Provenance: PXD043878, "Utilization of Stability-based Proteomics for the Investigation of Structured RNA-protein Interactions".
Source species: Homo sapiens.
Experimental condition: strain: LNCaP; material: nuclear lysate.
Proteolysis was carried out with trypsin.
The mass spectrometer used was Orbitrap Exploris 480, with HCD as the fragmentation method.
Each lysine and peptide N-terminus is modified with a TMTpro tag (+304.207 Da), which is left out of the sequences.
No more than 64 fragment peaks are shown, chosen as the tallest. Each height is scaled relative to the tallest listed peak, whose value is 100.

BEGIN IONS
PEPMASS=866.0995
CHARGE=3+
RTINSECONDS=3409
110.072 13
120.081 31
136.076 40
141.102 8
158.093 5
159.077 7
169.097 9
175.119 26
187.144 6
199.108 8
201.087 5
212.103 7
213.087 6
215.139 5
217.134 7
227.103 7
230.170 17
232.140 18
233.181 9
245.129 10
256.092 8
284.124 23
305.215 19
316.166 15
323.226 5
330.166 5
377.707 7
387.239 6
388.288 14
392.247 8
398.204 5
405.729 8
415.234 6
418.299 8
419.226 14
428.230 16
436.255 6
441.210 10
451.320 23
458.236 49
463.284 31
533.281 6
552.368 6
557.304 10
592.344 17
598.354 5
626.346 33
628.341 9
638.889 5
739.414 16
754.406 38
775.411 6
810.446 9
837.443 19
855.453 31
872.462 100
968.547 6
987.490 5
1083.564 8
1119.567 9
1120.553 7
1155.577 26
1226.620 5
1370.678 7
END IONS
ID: SAYQTIDSAEAPADPFAVPEGR (confidence 0.99)
Modifications: only the fixed ones
Molecular formula: C108[13C]7H175N27[15N]2O39
Calculated mass: 2595.2778 Da
Precursor mass error: -0.4 ppm
Intensity explained: 73%
Precursor neutral mass: 2595.277 Da
Order taken from the database: I6-D7, S8-E10, P12-A13, P19-E20
Fragment assignments: 175.119: y1 | 232.140: y2 | 458.236: y4 | 557.304: y5 | 628.341: y6 | 775.411: y7 | 872.462: y8 | 987.490: y9 | 1155.577: y11 | 1226.620: y12 | 392.247: b1 | 463.284: b2 | 626.346: b3 | 754.406: b4 | 855.453: b5 | 1083.564: b7 | 1370.678: b10 | 158.093: y1-NH3 | 441.210: y4-NH3 | 837.443: b5-H2O | 598.354: a3 | 141.102: internal AP-CO | 159.077: internal SA | 169.097: internal AP | 187.144: internal TI-CO | 199.108: internal PE-CO | 201.087: internal AE | 213.087: internal DP | 215.139: internal TI | 217.134: internal PF-CO | 227.103: internal PE | 245.129: internal PF | 284.124: internal PAD | 316.166: internal PFA | 330.166: internal TID | 415.234: internal PFAV | 120.081: imm. F | 136.076: imm. Y | 305.215: whole tag